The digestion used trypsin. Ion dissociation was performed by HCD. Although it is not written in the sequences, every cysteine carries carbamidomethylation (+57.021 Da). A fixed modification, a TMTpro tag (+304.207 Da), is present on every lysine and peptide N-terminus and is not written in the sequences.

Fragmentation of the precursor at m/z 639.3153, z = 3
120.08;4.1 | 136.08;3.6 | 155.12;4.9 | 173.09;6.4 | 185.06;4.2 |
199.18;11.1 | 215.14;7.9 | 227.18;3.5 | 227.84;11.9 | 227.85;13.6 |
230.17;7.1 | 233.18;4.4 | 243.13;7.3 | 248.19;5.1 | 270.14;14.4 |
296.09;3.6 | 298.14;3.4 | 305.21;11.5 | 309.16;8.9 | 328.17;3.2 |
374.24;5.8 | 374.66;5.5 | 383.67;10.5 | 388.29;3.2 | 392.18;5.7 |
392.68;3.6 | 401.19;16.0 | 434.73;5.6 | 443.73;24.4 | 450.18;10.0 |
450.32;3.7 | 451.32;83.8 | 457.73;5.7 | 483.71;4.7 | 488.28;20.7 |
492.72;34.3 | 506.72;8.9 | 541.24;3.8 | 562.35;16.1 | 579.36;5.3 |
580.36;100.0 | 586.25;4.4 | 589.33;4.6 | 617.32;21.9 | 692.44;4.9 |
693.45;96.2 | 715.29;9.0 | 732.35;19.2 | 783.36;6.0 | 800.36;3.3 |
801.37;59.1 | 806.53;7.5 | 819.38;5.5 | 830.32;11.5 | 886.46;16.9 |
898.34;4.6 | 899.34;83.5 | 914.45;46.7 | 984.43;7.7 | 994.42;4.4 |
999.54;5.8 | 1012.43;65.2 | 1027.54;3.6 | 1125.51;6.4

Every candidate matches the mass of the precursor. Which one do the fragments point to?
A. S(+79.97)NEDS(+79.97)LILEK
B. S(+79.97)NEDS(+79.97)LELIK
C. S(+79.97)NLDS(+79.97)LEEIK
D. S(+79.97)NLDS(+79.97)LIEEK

The peptide is S(+79.97)NEDS(+79.97)LILEK (A). Matched b and y ions by option: 7 for A, 5 for B, 3 for C and 3 for D.

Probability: 99%
Assignments: [(580.36, "y2"), (693.45, "y3"), (451.32, "y1"), (899.34, "b5-98"), (1012.43, "b6-98"), (617.32, "b3-98"), (488.28, "b2-98"), (732.35, "b4-98"), (562.35, "y2-18"), (305.21, "cleaved tag"), (830.32, "b4"), (199.18, "internal LI-28"), (715.29, "b3"), (215.14, "internal LE-28"), (806.53, "y4"), (243.13, "internal LE"), (1125.51, "b7-98"), (586.25, "b2"), (227.18, "internal LI")]